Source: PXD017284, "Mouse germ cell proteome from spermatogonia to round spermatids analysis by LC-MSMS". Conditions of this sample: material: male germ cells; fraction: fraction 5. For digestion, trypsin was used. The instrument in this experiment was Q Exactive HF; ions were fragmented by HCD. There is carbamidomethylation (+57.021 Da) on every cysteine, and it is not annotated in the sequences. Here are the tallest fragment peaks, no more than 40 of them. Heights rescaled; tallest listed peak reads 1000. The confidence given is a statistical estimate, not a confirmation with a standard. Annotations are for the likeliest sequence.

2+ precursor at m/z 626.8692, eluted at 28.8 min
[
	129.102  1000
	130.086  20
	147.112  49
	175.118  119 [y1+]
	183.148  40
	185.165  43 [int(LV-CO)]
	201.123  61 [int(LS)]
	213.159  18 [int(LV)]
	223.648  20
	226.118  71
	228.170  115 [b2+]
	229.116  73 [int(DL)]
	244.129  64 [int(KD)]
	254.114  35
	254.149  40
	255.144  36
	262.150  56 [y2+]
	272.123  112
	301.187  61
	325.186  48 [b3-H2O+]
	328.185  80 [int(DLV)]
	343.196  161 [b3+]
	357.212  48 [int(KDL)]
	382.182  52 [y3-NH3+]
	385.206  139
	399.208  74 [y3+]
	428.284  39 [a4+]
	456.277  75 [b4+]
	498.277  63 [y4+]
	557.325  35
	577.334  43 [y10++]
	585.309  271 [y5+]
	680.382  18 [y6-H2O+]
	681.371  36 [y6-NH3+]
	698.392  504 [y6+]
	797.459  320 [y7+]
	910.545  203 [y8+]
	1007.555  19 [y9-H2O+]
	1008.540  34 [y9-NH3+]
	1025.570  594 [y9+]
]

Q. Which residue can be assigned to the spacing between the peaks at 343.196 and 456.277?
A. The residue mass of leucine or isoleucine (L/I) is 113.084, which matches the gap of 113.081.

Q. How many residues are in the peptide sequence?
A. A total of 11 residues.

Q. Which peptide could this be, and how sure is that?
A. VKDLVLSVHSR (almost certain)